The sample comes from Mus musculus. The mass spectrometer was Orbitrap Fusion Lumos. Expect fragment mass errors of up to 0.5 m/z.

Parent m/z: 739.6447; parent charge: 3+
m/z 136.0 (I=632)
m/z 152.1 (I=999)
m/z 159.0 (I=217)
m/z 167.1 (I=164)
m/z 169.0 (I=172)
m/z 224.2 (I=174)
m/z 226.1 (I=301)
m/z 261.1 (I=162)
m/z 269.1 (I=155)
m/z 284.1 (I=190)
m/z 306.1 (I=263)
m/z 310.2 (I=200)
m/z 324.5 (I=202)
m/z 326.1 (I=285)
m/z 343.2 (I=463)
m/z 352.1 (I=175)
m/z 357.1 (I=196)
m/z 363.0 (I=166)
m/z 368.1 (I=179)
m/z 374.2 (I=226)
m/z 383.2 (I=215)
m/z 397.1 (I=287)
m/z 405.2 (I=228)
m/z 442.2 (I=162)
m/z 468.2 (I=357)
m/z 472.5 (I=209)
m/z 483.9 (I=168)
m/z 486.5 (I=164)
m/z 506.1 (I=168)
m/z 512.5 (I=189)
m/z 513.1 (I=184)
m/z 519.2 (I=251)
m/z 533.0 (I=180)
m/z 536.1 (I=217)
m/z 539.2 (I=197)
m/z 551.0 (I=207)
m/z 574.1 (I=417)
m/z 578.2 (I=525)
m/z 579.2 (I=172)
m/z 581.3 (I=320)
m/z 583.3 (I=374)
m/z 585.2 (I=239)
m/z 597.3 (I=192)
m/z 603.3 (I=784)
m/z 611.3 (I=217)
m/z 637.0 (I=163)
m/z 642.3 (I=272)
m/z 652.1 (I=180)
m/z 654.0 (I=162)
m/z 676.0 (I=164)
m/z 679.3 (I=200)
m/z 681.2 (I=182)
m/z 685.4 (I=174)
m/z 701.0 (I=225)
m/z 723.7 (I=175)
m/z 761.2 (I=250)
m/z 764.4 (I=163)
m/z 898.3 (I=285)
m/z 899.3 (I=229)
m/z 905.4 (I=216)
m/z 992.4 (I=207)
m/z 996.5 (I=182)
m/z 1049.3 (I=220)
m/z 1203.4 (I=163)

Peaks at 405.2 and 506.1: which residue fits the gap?
The gap comes to 100.9. The residue that fits is threonine (T), residue mass 101.0.

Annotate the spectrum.
261.1  y3
405.2  y5
506.1  y6
603.3  y7
761.2  y9
905.4  y11
992.4  y12
1049.3  y13
574.1  y14++
1203.4  y15
310.2  b3
679.3  b8
269.1  b4-H3PO4
326.1  b5-H3PO4
397.1  b6-H3PO4
468.2  b7-H3PO4
581.3  b8-H3PO4
536.1  b13-H3PO4++ or b12++
585.2  y7-H2O or b13++
685.4  b16++ or y17-H3PO4++

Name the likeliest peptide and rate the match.
AAS(+79.97)GGAALAS(+79.97)PGPGSGSGTPTGSGGK (confidence 98%)

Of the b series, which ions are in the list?
b3 and b8.

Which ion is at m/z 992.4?
The ion at m/z 992.4 is y12, corresponding to the last 12 residues (SGSGTPTGSGGK), charge 1+.

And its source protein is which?
Ras-interacting protein 1 (Rasip1, Q3U0S6), residues 284 to 309.